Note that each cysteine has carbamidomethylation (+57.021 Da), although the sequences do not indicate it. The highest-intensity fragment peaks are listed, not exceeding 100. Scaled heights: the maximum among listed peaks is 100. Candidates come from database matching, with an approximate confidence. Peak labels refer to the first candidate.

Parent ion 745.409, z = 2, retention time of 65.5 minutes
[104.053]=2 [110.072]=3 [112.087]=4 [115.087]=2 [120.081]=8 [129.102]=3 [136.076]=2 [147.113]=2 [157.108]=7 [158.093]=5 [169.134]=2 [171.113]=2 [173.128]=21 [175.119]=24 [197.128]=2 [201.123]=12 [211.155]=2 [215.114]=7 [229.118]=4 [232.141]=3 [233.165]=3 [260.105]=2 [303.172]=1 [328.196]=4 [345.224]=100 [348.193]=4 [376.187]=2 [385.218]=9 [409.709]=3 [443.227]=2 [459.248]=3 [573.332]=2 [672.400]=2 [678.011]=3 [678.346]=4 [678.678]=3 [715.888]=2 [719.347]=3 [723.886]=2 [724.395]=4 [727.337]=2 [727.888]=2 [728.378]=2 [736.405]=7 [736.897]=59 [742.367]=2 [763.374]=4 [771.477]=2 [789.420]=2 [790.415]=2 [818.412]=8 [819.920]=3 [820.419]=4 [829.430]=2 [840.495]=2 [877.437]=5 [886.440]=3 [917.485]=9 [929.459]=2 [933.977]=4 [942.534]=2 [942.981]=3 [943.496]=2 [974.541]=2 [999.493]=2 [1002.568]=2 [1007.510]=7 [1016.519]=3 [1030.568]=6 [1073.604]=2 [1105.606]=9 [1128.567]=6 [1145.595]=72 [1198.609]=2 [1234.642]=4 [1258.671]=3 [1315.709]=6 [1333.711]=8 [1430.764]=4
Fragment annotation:
175.12 y1 +R
232.14 y2 +G
345.22 y3 +L
573.33 y5 +ID
672.40 y6 +V
771.48 y7 +V
942.53 y9 +GN
1105.61 y10 +Y
1234.64 y11 +E
1333.71 y12 +V
385.22 b3 +RVE
719.35 b6 +YGN
818.41 b7 +V
409.71 b7++
917.49 b8 +V
459.25 b8++
1030.57 b9 +I
1145.60 b10 +D
1258.67 b11 +L
1315.71 b12 +G
157.11 y1-H2O
158.09 y1-NH3
215.11 y2-NH3
328.20 y3-NH3
443.23 y4-NH3
1128.57 b10-NH3
790.42 a7
1002.57 a9
736.41 precursor-H2O++
736.90 precursor-NH3++
171.11 int LG
201.12 int VE-CO
229.12 int VE
112.09 immonium R-NH3
136.08 immonium Y
Top hit: RVEYGNVVIDLGR
Confidence in the match: 0.99
Other contenders: none
Calculated mass: 1488.8049 Da
Matched intensity: 74%
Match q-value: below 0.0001
Protein: Transcription termination/antitermination protein NusA (nusA, A0ABX6EI30)
Measured neutral mass: 1488.803 Da
Order not fixed by the main ion series: G5-N6

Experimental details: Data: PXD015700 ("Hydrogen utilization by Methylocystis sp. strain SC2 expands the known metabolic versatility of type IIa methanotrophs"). The origin of the sample is Methylocystis hydrogenophila. Conditions of this sample: strain: SC2; material: cells. The proteins underwent trypsin digestion. Measurements were performed with Q Exactive as the instrument.